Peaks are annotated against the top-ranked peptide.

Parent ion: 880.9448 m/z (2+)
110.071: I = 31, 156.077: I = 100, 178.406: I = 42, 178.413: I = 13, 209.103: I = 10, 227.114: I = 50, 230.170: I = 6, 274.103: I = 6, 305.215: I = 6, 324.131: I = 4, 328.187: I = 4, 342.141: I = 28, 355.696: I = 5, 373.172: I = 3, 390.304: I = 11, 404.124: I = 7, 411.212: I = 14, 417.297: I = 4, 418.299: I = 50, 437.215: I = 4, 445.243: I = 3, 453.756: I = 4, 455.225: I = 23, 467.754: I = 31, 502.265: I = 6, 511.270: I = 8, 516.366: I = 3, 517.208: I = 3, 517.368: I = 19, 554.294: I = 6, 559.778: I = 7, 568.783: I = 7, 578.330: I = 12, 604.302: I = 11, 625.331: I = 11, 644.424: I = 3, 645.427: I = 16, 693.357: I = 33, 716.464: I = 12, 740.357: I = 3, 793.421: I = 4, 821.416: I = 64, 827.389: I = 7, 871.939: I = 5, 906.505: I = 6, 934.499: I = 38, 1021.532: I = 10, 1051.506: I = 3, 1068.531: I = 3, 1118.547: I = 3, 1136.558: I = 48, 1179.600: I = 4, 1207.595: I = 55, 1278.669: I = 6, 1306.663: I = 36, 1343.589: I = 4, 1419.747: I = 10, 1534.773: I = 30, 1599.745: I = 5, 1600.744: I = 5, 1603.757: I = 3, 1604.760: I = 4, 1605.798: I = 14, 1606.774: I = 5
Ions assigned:
110.07: Imm-H
156.08: y1
209.10: y2-H2O
227.11: y2
274.10: int(SDA)
305.22: cleaved tag
324.13: y3-H2O
328.19: int(VLD)
342.14: y3
373.17: int(SDAV)
390.30: a1
404.12: int(C[Carbamidomethyl]DQ)
418.30: b1
437.22: y4-H2O
455.23: y4
517.21: int(C[Carbamidomethyl]DQI)
554.29: y5
578.33: b2
625.33: y6
693.36: b3
740.36: y7
793.42: a4
821.42: b4
827.39: y8
871.94: parent-H2O^2
906.51: a5
934.50: b5
1021.53: b6
1051.51: y10-NH3
1068.53: y10
1118.55: b7-H2O
1136.56: b7
1179.60: a8
1207.60: b8
1278.67: a9
1306.66: b9
1343.59: y12
1419.75: b10
1534.77: b11
1605.80: b12
Possible sequences:
  [TMTpro]-IC[Carbamidomethyl]DQISDAVLDAH, 0.99
Precursor error: +0.9 ppm | Cleavages seen: 12 of 12 | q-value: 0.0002 | Specificity: one end was not made by the enzyme | Stretches of unproven order: none

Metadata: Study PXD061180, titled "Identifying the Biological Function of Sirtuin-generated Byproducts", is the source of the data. organism=Homo sapiens. The sample: strain: HCT116; material: cell lysate; extract: soluble fraction after 48-58 °C heat gradient; multiplexed treatments: water control, O-acetyl-ADP-ribose, ADP-ribose, nicotinamide, NAD, AMP (1 mM each). Proteins were subjected to digestion with trypsin. The measurements used Orbitrap Fusion Lumos as the mass spectrometer and HCD for fragmentation.